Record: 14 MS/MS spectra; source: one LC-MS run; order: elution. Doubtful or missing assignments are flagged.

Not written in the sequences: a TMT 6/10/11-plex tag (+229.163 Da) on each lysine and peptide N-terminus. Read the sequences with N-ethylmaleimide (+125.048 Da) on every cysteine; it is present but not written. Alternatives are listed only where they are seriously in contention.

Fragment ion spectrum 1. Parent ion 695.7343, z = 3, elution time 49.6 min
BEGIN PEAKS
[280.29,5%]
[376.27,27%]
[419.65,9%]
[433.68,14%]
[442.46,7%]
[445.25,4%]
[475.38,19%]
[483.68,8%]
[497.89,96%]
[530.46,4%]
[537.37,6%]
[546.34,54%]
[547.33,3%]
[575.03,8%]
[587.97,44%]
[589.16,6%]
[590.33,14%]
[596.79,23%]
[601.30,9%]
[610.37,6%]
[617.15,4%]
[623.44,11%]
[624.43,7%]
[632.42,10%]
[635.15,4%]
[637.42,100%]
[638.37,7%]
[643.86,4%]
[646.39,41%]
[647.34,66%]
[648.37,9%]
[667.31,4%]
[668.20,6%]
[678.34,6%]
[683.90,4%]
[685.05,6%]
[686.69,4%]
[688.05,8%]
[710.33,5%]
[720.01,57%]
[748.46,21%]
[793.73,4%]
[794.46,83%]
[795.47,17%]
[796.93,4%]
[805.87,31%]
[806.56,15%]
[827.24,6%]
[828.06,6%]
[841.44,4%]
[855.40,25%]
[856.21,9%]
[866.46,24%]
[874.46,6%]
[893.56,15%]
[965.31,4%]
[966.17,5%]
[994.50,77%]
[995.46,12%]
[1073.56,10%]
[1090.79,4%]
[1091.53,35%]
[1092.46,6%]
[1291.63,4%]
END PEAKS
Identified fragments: y1 (376.27), b5++ (433.68), y2 (475.38), y7++ or b6++ (497.89), y8++ or b7++ (546.34), b8-H2O++ (587.97), y3 (590.33), b8++ (596.79), y9-H2O++ (601.30), y9++ (610.37), b9-H2O++ (637.42), b9++ (646.39), y4 (647.34), y4 isotope (648.37), y10++ (667.31), b10++ (720.01), b11++ (748.46), y5 (794.46), y5 isotope (795.47), b12-H2O++ (796.93), b12++ (805.87), y13-H2O++ (841.44), b13++ (855.40), b5 (866.46), y6 (893.56), y7 or b6 (994.50), b7-H2O or y8-H2O (1073.56), y8 or b7 (1091.53), b9 (1291.63)
What it could be:
1. RGYFIQPTVFGDVK 0.90
Chemical formula: C93[13C]8H155N21[15N]2O24
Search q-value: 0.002

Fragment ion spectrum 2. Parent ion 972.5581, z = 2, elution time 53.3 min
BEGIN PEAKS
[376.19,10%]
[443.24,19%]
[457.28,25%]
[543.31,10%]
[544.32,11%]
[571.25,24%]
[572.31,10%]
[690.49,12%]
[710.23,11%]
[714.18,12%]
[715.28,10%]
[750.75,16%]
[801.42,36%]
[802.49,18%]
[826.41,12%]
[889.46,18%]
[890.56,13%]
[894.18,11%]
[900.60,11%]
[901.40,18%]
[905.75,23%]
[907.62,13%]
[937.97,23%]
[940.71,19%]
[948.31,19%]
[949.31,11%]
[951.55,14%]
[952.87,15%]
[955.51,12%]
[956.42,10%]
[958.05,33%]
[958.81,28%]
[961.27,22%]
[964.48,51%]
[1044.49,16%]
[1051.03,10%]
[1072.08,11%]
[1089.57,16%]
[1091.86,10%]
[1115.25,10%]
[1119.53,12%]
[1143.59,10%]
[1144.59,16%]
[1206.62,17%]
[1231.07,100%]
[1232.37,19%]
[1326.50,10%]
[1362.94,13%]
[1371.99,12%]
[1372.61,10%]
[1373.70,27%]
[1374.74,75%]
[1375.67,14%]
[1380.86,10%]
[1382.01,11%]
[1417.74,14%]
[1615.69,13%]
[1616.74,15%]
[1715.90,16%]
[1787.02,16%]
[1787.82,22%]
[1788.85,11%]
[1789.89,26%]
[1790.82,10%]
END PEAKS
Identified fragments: y1 (376.19), b2 (443.24), a3 (543.31), b3 (571.25), b3 isotope (572.31), y6 (801.42), y6 isotope (802.49), b6 (826.41), y7 (900.60), b7-H2O (955.51), precursor-NH3++ (964.48), b8 (1044.49), b9 (1143.59), y12 (1373.70), y14 (1615.69), y14 isotope (1616.74)
What it could be:
1. VNQPASFAVSLN(-17.03)GAK 0.65

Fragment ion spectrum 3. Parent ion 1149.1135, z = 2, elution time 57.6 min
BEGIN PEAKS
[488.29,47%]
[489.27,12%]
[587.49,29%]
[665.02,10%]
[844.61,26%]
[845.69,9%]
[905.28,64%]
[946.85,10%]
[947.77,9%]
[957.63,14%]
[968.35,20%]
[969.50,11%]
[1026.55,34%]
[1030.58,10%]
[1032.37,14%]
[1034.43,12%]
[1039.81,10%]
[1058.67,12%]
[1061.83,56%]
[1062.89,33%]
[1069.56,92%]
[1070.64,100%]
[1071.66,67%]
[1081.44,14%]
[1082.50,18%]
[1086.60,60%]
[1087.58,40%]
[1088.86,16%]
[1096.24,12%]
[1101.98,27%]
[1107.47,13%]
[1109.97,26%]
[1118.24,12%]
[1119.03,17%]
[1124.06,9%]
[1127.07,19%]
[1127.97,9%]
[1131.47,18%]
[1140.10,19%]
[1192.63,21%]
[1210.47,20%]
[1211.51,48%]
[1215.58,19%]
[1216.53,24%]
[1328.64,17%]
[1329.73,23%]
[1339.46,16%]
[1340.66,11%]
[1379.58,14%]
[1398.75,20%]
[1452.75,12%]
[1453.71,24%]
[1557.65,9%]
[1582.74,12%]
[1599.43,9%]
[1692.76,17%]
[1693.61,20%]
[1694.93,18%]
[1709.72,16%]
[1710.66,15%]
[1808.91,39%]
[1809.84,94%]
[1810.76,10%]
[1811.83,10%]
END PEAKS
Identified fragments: y4 (488.29), y4 isotope (489.27), b1 (587.49), b7++ (665.02), b3 (844.61), b3 isotope (845.69), b10++ (905.28), b4 (957.63), y7 (968.35), y7 isotope (969.50), a5 (1058.67), b13++ (1061.83), b5-NH3 (1069.56), y8 (1081.44), b5 (1086.60), b5 isotope (1087.58), y9 (1210.47), b6 (1215.58), b7 (1328.64), y10 (1339.46), y11 (1452.75), y13-NH3 (1692.76), y13-NH3 isotope (1693.61), y13 (1709.72), y13 isotope (1710.66), b10 (1808.91)
What it could be:
1. KQELEEICHDLEAR selected as M+1 0.99
Chemical formula: C93[13C]8H164N24[15N]2O32S
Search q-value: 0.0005

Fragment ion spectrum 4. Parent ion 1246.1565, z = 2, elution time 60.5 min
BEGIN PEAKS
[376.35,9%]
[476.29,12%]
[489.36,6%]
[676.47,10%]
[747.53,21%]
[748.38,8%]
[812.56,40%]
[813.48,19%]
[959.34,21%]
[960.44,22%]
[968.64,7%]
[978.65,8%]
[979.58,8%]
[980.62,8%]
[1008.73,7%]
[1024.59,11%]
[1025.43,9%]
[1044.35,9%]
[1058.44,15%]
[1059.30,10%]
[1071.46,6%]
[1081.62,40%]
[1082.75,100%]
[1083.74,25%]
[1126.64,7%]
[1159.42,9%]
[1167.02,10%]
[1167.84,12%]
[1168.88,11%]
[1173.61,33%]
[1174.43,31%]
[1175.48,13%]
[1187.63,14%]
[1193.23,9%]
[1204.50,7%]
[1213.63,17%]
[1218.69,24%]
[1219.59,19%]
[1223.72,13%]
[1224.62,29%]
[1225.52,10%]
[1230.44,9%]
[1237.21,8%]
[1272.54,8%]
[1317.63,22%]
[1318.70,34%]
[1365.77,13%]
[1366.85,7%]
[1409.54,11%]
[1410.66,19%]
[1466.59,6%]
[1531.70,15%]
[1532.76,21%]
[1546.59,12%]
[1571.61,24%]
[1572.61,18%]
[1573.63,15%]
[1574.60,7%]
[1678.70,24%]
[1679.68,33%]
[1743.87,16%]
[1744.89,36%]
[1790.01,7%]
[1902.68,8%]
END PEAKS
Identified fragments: y1 (376.35), b2 (476.29), y2 (489.36), b4 (676.47), b5 (747.53), b5 isotope (748.38), y4 (812.56), y4 isotope (813.48), b7 (959.34), y6 (1024.59), y6 isotope (1025.43), b8 (1058.44), b8 isotope (1059.30), y7 (1081.62), b9 (1173.61), b9 isotope (1174.43), y8 (1218.69), y8 isotope (1219.59), b10 (1272.54), y9 (1317.63), b11 (1409.54), b12 (1466.59), y11 (1531.70), b14 (1678.70), y13 (1743.87)
What it could be:
1. MDISAPDVDVHGPDWHLK selected as M+1 0.99
Chemical formula: C106[13C]8H174N26[15N]2O32S
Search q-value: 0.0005

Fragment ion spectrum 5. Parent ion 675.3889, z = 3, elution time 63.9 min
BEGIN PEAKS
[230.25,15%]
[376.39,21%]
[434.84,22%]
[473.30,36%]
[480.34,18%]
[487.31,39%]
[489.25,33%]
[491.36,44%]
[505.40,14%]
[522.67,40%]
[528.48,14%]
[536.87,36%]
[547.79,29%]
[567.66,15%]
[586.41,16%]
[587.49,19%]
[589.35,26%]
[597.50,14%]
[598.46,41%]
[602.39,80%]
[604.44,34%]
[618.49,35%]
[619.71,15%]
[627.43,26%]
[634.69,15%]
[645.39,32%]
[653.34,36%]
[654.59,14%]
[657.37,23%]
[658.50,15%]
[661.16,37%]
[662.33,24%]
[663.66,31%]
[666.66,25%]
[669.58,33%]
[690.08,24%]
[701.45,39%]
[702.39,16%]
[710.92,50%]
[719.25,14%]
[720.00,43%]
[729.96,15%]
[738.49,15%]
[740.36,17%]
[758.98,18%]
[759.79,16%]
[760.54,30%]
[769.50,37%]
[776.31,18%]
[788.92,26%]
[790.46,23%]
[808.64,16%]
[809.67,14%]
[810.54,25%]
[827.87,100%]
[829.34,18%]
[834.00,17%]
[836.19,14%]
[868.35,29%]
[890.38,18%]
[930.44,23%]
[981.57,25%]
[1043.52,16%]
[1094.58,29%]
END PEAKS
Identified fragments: no ion series assigned
What it could be: unidentified

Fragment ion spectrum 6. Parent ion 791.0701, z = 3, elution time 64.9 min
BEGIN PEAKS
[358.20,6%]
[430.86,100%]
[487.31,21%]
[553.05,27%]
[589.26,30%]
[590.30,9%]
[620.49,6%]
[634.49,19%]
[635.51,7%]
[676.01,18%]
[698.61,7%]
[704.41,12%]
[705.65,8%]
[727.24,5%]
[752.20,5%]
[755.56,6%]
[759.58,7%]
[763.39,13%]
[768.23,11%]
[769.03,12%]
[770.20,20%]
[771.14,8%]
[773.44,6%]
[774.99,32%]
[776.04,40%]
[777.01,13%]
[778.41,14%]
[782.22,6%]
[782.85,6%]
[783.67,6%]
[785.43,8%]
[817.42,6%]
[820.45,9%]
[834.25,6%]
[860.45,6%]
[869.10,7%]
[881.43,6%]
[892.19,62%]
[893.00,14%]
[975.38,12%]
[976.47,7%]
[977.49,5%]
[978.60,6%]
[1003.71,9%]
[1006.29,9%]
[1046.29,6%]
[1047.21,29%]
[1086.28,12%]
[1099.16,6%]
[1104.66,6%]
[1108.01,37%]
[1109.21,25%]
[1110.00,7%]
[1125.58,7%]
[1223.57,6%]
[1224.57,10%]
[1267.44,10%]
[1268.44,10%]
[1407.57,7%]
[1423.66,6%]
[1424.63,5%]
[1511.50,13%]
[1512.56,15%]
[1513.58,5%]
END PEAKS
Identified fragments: b4++ (430.86), b5++ (487.31), b6++ or y8++ (553.05), y3 (589.26), y3 isotope (590.30), y9++ or b7++ (634.49), y4 (704.41), b10-H2O++ (769.03), b10++ (778.41), precursor-H2O+++ (785.43), y5 (817.42), b4 (860.45), b12++ (892.19), y7 (975.38), y7 isotope (976.47), b13++ (1006.29), b14++ (1099.16), b6 (1104.66), y9 (1267.44), y11 (1511.50), y11 isotope (1512.56)
What it could be:
1. KGTDIMYT(+27.99)GTLDCWR 0.80

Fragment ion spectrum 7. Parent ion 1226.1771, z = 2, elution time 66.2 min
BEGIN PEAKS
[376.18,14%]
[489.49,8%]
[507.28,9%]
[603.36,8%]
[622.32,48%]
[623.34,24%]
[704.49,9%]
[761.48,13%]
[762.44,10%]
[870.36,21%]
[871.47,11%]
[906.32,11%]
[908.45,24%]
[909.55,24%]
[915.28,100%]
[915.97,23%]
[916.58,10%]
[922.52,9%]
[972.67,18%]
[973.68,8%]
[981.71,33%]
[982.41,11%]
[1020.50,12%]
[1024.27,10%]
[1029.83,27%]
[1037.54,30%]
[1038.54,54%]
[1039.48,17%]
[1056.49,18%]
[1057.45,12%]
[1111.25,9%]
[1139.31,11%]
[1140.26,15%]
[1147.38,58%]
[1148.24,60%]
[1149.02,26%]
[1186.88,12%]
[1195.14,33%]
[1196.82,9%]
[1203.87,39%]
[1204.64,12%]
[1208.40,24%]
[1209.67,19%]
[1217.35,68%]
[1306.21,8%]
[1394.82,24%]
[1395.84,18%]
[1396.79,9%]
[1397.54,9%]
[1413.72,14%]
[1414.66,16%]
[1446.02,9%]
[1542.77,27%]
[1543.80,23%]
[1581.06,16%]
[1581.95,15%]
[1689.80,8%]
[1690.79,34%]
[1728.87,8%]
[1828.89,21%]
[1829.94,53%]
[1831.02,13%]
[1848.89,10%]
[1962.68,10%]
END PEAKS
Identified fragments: y1 (376.18), y2 (489.49), b2 (507.28), y3 (603.36), b3 (622.32), b3 isotope (623.34), y4 (704.49), y5 (761.48), b5 (870.36), b5 isotope (871.47), y6 (908.45), y11++ (915.28), y12++ (972.67), b12++ (981.71), y7-NH3 or y13-H2O++ (1020.50), y7 (1037.54), b6 (1056.49), b6 isotope (1057.45), y8 (1394.82), y8 isotope (1395.84), b7 (1413.72), b8 (1542.77), b8 isotope (1543.80), b9 (1689.80), b10-H2O (1728.87), y11 (1828.89), b11-H2O (1829.94), b11-H2O isotope (1831.02)
What it could be:
1. YNDTFWKEFGTNIK selected as M+1 0.99
Chemical formula: C107[13C]12H175N22[15N]3O30
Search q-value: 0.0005

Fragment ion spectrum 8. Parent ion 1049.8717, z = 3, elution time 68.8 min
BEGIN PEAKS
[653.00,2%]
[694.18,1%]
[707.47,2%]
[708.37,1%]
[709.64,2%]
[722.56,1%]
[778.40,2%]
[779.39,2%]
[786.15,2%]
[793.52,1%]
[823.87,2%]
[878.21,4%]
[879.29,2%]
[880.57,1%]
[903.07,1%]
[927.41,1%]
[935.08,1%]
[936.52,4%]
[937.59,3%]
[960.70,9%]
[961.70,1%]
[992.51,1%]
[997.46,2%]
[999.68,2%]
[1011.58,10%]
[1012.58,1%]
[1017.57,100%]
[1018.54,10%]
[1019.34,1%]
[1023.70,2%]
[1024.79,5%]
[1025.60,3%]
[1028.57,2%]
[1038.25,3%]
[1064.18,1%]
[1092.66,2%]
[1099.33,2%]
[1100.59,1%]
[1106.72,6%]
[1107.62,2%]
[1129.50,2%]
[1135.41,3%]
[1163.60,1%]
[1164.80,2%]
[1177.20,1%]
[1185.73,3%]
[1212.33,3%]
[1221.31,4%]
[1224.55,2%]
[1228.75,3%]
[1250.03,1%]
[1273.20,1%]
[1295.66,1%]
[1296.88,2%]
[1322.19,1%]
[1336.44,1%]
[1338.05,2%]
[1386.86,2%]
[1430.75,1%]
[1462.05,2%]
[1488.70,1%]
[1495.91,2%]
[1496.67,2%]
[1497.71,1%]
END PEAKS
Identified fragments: y5 (778.40), b10++ (823.87), y7 (936.52), y7 isotope (937.59), b13++ (960.70), b6-H2O (1011.58), b6-H2O isotope (1012.58), b15++ (1106.72), b17++ (1185.73), b18++ (1221.31), y9 (1228.75)
What it could be:
1. LRQWN(+0.98)TLYLCGTDEYGTATETK 0.60
2. LRQ(+0.98)WNTLYLCGTDEYGTATETK 0.15
3. LRQWNTLYLCGTDEYGTATETK selected as M+1 0.15
The 1 Da shift has two readings: isotope or deamidation.

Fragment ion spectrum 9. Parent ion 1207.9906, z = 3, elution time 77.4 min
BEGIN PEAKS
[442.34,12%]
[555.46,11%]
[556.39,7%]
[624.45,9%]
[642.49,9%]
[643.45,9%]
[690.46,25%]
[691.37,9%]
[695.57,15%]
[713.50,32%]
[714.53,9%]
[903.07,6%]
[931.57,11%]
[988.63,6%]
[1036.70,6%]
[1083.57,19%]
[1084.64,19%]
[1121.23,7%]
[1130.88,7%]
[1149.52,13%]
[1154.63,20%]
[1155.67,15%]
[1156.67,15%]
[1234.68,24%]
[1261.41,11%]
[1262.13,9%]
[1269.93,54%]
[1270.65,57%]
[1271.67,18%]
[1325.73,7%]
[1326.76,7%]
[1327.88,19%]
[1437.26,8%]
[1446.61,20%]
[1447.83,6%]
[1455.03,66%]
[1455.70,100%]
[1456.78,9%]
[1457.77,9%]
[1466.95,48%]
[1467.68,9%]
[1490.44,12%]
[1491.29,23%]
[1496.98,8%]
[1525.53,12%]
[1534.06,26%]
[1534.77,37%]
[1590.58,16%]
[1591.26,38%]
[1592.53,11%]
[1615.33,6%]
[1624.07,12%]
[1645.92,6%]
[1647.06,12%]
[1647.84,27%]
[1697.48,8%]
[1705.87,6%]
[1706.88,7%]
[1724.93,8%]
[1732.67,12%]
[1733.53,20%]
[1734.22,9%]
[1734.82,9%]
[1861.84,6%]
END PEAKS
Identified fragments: b2 (442.34), b3 (555.46), b4-H2O (624.45), b4 (642.49), y4 (690.46), y4 isotope (691.37), b5-H2O (695.57), b5 (713.50), b5 isotope (714.53), y12++ (931.57), b9 (1083.57), b10 (1154.63), b10 isotope (1155.67), y18++ (1269.93), y7 (1325.73), y7 isotope (1326.76), y22++ or y8 (1455.03), y23++ (1490.44), y24++ (1534.06), y25++ (1590.58), y26++ (1647.06), y10 (1705.87), y10 isotope (1706.88), y12 (1861.84)
What it could be:
1. VIISAPSADAPMFVMGVNHEKYDNSLK selected as M+1 0.15
2. VIISAPSADAPMFVMGVN(+0.98)HEKYDNSLK 0.10
The 1 Da shift has two readings: isotope or deamidation.

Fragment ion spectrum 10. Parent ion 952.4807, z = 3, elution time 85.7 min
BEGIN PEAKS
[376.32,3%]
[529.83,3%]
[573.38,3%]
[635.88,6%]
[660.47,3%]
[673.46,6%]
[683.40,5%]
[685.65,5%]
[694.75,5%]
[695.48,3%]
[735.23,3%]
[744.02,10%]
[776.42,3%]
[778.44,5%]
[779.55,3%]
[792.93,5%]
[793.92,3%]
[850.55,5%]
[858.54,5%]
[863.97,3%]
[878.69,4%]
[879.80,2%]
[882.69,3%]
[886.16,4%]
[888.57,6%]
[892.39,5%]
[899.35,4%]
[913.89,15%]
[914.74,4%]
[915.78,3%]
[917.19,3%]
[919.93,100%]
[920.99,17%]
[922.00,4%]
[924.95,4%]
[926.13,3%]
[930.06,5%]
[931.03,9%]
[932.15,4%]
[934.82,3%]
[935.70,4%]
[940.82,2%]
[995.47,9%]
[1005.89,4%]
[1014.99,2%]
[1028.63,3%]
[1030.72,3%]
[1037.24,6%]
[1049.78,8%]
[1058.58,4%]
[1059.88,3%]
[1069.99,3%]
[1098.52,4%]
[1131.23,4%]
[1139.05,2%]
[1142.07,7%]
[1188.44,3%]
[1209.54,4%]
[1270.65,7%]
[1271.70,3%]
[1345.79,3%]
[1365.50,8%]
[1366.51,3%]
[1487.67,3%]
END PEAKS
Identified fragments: y1 (376.32), y3 (660.47), b11-H3PO4++ (694.75), b11++ (744.02), b13-H3PO4++ (792.93), b14-H3PO4++ (850.55), y5 (888.57), precursor-H3PO4+++ (919.93), y14++ (930.06), b16-H3PO4++ (935.70), b18-H3PO4++ (1049.78), y7 (1058.58), b18++ (1098.52), y9 (1270.65), y9 isotope (1271.70), b12-H3PO4 (1487.67)
What it could be:
1. RGGS(+79.97)DTNLNFDVPDGILDFHK 0.35
2. RGGSDT(+79.97)NLNFDVPDGILDFHK 0.05
Localization is not certain.

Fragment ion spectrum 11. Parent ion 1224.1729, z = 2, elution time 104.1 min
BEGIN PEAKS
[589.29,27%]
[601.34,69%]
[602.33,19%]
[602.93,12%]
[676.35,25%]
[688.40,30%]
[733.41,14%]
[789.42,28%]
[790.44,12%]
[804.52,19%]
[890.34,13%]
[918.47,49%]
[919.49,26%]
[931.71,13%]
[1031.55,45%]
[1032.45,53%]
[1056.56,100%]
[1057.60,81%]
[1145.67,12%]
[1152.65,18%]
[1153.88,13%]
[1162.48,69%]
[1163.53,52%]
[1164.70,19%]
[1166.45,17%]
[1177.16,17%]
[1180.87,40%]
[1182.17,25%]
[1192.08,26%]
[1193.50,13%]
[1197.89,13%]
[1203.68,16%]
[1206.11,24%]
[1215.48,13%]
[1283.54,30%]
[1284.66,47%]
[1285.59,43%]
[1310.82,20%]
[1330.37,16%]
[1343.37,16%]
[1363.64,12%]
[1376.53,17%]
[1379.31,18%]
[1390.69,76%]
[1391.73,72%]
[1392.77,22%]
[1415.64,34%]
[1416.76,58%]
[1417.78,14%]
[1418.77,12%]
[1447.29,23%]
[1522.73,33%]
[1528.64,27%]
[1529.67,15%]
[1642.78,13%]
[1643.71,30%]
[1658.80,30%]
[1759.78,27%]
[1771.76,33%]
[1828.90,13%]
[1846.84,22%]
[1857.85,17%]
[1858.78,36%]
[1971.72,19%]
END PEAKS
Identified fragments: b3 (589.29), y4 (601.34), y4 isotope (602.33), b4 (676.35), y5 (688.40), b5 (733.41), y6 (789.42), y6 isotope (790.44), b6 (804.52), b7 (918.47), b7 isotope (919.49), b8 (1031.55), y9 (1056.56), y9 isotope (1057.60), b9-NH3 (1145.67), b9 (1162.48), b9 isotope (1163.53), y10 (1284.66), y10 isotope (1285.59), b10 (1390.69), b10 isotope (1391.73), y11 (1415.64), y12 (1528.64), y12 isotope (1529.67), y13 (1642.78), b15-NH3 (1828.90), y16 (1857.85)
What it could be:
1. FVLSGANIMCPGLTSPGAK selected as M+1 0.60
2. FVLSGAN(+0.98)IMCPGLTSPGAK 0.40
The 1 Da shift has two readings: isotope or deamidation.

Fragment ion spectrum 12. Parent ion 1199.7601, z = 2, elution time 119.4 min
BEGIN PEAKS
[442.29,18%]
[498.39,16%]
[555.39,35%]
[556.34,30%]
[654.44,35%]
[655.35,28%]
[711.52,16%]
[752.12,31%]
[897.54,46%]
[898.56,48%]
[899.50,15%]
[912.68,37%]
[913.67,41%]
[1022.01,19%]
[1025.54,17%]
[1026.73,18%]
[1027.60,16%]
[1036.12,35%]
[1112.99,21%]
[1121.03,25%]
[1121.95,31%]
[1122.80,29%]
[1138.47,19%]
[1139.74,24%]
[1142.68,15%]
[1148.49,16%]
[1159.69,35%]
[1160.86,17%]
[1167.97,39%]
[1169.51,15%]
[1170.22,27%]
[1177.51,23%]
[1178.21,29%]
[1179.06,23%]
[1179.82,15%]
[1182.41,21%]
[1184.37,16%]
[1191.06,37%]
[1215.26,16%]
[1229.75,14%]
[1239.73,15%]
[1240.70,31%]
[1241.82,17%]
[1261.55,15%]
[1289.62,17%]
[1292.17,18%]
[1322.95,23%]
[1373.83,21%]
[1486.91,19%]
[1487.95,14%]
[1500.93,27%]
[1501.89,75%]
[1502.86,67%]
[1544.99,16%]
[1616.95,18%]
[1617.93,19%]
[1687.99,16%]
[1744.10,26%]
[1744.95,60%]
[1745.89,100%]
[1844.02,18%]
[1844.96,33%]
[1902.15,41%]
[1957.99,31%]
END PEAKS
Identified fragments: b2 (442.29), y4 (498.39), b3 (555.39), b4 (654.44), b5 (711.52), b7 (897.54), y6 (912.68), y15-H2O++ (913.67), y7 (1025.54), y17-H2O++ (1026.73), y17++ (1036.12), b9-NH3 (1142.68), b9 (1159.69), b9 isotope (1160.86), precursor-H2O++ (1191.06), y9 (1239.73), b11 (1373.83), b12 (1486.91), b12 isotope (1487.95), y11 (1501.89), y11 isotope (1502.86), y12 (1616.95), y12 isotope (1617.93), y13 (1687.99), y14 (1744.95), y15 (1844.02)
What it could be:
1. VLLVGADN(+0.98)FTLLGKPLLR 0.90
Chemical formula: C107[13C]8H194N24[15N]2O28

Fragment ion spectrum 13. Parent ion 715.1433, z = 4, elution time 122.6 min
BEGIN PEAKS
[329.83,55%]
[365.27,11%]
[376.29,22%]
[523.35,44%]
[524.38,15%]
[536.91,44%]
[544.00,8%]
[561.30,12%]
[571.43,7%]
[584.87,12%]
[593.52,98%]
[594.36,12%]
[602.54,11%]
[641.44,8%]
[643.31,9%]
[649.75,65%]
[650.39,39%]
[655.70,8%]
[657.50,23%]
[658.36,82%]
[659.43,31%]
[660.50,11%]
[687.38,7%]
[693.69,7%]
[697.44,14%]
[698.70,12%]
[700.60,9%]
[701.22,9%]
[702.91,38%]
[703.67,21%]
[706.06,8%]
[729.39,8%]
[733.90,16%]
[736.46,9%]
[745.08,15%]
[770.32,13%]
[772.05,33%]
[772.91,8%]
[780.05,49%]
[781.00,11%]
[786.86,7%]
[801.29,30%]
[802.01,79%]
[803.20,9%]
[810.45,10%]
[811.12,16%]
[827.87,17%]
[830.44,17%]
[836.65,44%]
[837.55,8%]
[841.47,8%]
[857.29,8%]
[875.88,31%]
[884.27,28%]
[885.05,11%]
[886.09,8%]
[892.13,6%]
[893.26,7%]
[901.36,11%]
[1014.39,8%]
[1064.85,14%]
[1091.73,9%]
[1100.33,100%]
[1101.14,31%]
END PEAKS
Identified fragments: y4++ (329.83), y5++ (365.27), y1 (376.29), y8++ (544.00), y3 (561.30), b10++ (649.75), y4 (658.36), y4 isotope (659.43), y5 (729.39), b12++ (772.05), y11++ (780.05), b6 (830.44), y12++ (836.65), y6 (857.29), y13++ (893.26), y15++ (1014.39), b16++ (1064.85), b17++ (1100.33)
What it could be:
1. AVTESINQLIMLCTQQAPGQK selected as M+1 0.99
Chemical formula: C118[13C]8H212N30[15N]2O38S2
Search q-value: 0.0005

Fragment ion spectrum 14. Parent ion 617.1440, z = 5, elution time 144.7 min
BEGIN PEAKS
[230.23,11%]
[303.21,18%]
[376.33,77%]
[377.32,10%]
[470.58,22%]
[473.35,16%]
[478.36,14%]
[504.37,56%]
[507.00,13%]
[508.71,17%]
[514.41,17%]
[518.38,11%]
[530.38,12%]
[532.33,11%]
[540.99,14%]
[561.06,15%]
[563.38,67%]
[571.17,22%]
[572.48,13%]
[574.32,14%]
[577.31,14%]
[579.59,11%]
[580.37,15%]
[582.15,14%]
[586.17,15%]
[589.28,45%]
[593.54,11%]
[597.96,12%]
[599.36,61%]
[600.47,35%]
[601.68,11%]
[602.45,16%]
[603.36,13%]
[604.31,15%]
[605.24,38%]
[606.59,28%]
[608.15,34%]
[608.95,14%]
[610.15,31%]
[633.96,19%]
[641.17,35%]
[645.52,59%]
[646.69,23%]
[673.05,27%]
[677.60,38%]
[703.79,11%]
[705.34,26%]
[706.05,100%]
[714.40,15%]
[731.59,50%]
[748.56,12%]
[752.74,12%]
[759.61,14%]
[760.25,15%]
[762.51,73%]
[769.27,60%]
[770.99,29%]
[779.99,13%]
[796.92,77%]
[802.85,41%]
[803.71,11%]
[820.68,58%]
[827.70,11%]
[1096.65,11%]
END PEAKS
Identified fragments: y3++ (303.21), y1 (376.33), y1 isotope (377.32), b6++ (478.36), y2 (504.37), b7++ (507.00), b8++ (563.38), y14+++ (577.31), b3 (579.59), y9++ (599.36), y3 (605.24), b10++ (677.60), b11++ (706.05), y11++ (714.40), b18+++ (731.59), b12++ (762.51), b19+++ (769.27), y12++ (779.99), y20+++ (796.92), b20+++ (802.85), b18++ (1096.65)
What it could be:
1. VIHDNFGIVEGLMTT(+27.99)VHAITATQK 0.45
2. VIHDNFGIVEGLMT(+27.99)TVHAITATQK 0.45
Localization is not certain.

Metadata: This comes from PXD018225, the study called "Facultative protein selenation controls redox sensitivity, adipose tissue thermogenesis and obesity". Sample organism: Mus musculus. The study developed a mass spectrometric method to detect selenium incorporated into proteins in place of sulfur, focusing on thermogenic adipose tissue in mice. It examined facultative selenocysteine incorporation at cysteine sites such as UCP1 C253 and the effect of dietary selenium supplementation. The digesting enzyme was trypsin. Measured on LTQ Orbitrap Velos (CID). Fragment masses are of low resolution, good to about 0.5 m/z.